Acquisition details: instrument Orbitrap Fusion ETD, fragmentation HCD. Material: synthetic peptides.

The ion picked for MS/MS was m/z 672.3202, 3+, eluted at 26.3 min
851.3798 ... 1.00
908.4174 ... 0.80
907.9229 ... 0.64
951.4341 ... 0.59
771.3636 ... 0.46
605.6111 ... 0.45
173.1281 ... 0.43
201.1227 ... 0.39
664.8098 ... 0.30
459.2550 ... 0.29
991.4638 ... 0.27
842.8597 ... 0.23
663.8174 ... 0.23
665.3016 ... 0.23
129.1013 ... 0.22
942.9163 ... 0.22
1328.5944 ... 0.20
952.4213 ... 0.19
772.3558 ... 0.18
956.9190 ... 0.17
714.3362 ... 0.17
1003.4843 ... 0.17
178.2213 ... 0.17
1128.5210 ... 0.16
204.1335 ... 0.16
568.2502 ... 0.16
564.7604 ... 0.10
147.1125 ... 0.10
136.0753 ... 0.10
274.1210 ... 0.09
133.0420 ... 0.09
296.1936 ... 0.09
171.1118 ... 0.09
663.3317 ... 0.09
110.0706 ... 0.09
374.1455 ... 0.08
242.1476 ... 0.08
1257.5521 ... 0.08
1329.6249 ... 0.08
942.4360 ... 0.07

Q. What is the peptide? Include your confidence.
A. LSLC[Carbamidomethyl]NVAEHSNTTEGPTGK
Match confidence: almost certain, 99%

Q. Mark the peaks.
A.
* 110.0706 = immonium H
* 129.1013 = y1-H2O
* 133.0420 = immonium C(cam)
* 147.1125 = y1
* 171.1118 = int VA
* 173.1281 = a2
* 201.1227 = b2
* 204.1335 = y2
* 274.1210 = int LC[Carbamidomethyl]
* 296.1936 = b3-H2O
* 374.1455 = int C[Carbamidomethyl]NV
* 459.2550 = y5
* 564.7604 = y11++
* 605.6111 = y17+++
* 663.8174 = b12++
* 664.8098 = y13++
* 665.3016 = y13++ isotope
* 714.3362 = b13++
* 771.3636 = y15++
* 842.8597 = y16-NH3++
* 851.3798 = y16++
* 907.9229 = y17++
* 908.4174 = y17++ isotope
* 942.4360 = y18-H2O++
* 942.9163 = y18-NH3++
* 951.4341 = y18++
* 991.4638 = y10
* 1128.5210 = y11
* 1257.5521 = y12
* 1328.5944 = y13